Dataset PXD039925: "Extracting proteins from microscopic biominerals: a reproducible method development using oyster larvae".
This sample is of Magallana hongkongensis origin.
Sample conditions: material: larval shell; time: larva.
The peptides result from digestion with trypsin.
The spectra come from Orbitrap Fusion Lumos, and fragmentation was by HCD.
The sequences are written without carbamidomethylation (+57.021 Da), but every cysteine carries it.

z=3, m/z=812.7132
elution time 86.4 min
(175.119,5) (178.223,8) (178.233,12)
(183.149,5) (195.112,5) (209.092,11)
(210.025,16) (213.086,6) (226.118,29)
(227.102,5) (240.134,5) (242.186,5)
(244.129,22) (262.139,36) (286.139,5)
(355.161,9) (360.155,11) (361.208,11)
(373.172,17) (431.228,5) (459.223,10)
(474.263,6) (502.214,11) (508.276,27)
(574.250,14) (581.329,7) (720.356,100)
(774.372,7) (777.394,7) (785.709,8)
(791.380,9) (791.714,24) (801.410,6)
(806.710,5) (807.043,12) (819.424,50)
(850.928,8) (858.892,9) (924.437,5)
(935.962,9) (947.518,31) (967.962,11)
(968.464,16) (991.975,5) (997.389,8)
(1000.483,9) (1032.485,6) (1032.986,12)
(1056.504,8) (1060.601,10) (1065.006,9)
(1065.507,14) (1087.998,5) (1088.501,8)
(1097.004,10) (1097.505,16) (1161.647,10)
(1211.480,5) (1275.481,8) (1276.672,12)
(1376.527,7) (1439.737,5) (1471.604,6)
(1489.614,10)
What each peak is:
262.139 → y2 +DK
361.208 → y3 +V
508.276 → y4 +F
720.356 → y6 +PD
819.424 → y7 +V
947.518 → y8 +K
474.263 → y8 2+
1060.601 → y9 +L
1161.647 → y10 +T
581.329 → y10 2+
1276.672 → y11 +D
1439.737 → y12 +Y
777.394 → y13 2+ +N
850.928 → y14 2+ +F
924.437 → y15 2+ +M(+15.99)
967.962 → y16 2+ +S
1032.485 → y17 2+ +E
1097.004 → y18 2+ +E
774.372 → y19 3+ +K
244.129 → b2 +DK
373.172 → b3 +E
502.214 → b4 +E
997.389 → b8
1275.481 → b10 +YD
1376.527 → b11 +T
1489.614 → b12 +L
858.892 → b14 2+ +KV
1087.998 → b18 2+
801.410 → y7-H2O
935.962 → y16-CH4SO 2+
1000.483 → y17-CH4SO 2+
1065.006 → y18-CH4SO 2+
1088.501 → y18-NH3 2+
226.118 → b2-H2O
227.102 → b2-NH3
355.161 → b3-H2O
1211.480 → b10-CH4SO
1471.604 → b12-H2O
791.380 → precursor-CH4SO 3+
806.710 → precursor-H2O 3+
807.043 → precursor-NH3 3+
213.086 → int(PD)
242.186 → int(LK)
360.155 → int(PDF)
459.223 → int(VPDF)
574.250 → int(PDFVD)
791.714 → precursor-CH4SO 3+ iso1
968.464 → y16 2+ iso1
1032.986 → y17 2+ iso1
1065.507 → y18-CH4SO 2+ iso1
1097.505 → y18 2+ iso1
Hits:
1. DKEESM(+15.99)FNYDTLKVPDFVDK (prob. 0.99)
Modified residues: oxidation on M6 | Molecular formula: C108H162N24O38S | Monoisotopic mass: 2435.1203 Da | Bond coverage: 17 of 19 | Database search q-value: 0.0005 | Source protein: Peptidase M12B domain-containing protein (A0A8W8LEN4) | Precursor neutral mass: 2435.118 Da